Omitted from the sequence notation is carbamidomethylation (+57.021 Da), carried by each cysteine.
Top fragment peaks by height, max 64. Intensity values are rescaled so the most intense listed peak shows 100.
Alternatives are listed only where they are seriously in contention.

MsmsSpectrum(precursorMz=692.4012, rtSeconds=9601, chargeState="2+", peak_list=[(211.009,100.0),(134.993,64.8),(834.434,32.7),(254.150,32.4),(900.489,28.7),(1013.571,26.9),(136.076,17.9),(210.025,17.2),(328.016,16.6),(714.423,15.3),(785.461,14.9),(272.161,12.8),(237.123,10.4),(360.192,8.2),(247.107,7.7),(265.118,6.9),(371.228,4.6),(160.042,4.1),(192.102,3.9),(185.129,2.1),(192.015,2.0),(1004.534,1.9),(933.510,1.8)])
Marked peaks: 714.423: y7, 785.461: y8, 900.489: y9, 1013.571: y10, 272.161: b3, 371.228: b4, 254.150: b3-H2O
Suggested sequence: GTLVLDAGAVQALR (probable, 90%)
Molecular formula: C60H106N18O19
Theoretical neutral mass: 1382.7882 Da
Precursor mass error: -0.2 ppm
Matched intensity: 31%
Backbone bonds with an ion: 5 of 13
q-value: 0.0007
Protein's organism: Pseudomonas putida

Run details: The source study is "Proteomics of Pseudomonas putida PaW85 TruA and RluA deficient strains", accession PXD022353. The sample was prepared from Pseudomonas putida KT2440. Digestion: trypsin. Measurements were performed with LTQ Orbitrap XL as the instrument.